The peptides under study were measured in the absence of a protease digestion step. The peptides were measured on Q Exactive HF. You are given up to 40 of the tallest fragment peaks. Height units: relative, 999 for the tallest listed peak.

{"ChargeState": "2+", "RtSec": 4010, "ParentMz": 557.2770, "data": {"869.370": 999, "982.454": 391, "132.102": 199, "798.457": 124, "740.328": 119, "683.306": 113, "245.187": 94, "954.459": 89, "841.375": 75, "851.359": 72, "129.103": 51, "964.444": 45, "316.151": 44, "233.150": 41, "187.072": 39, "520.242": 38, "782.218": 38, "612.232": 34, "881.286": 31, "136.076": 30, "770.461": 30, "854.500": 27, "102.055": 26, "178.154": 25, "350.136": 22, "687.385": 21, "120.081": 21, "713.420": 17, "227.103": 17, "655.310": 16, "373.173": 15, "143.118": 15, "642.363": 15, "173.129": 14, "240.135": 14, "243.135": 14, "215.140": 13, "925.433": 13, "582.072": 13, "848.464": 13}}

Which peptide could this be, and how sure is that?
KEDFYGEIL, very high

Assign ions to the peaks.
b7	869.370
b8	982.454
y1	132.102
b6	740.328
b5	683.306
y2	245.187
a8	954.459
a7	841.375
b7-H2O	851.359
b8-H2O	964.444
internal GE	187.072
b4	520.242
imm. Y	136.076
imm. E	102.055
internal YGE	350.136
imm. F	120.081
a5	655.310
b3	373.173
b2-H2O	240.135
internal EI	243.135
internal EI-CO	215.140

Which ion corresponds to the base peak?
It is b7 at m/z 869.370: the first 7 residues (KEDFYGE), charge 1+.

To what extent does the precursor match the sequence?
We calculate m/z 557.2768, so the error is +0.4 ppm.

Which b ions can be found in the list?
b3, b4, b5, b6, b7 and b8.